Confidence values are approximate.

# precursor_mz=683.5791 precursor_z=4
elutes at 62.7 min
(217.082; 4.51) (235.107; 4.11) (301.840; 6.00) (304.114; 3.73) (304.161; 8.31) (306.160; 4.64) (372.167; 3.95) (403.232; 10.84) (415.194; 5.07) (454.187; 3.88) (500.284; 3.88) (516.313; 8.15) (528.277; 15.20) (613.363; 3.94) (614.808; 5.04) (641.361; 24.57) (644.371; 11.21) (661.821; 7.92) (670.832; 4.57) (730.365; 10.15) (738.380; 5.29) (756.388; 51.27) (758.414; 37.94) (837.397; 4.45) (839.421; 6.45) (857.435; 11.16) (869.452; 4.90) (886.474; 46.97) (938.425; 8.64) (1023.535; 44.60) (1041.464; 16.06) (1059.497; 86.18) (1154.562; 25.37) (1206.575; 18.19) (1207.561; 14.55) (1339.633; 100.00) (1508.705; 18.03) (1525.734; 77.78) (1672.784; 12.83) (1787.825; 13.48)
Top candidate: ERELLDTSDFWGQMHQNGAIVER
Conf.: high
Close rivals: none
Share of listed intensity explained: 69%
Cleavages seen: 15 of 22
From protein: G domain-containing protein (SMACR_06945, A0A8S8ZGE2)
Position in protein: 163-185
Neutral mass: 2730.287 Da
Residues whose order the peaks leave open: E1-E3, W11-M14, G18-A19, E22-R23
Ion assignments: int(DT) (217.082), int(DTS) (304.114), y2 (304.161), int(WGQ) (372.167), y3 (403.232), b3 (415.194), int(GQMH) (454.187), a4 (500.284), y4 (516.313), b4 (528.277), a5 (613.363), b5 (641.361), y6 (644.371), y12-NH3++ (661.821), b6-H2O (738.380), b6 (756.388), y7 (758.414), b7-H2O (839.421), b7 (857.435), y8-NH3 (869.452), y8 (886.474), y9 (1023.535), b9 (1059.497), y13-NH3 (1508.705), y13 (1525.734), y15 (1787.825)

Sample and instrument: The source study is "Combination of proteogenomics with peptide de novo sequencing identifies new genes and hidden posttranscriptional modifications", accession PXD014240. Taxon: Sordaria macrospora. Sample details: strain: R19027 (wild type); genotype: wild type; genome: PRJNA391581; material: mycelium; time: 7 days; medium: BMM liquid medium; method: trypsin digestion, pH 8. Proteins were subjected to digestion with trypsin.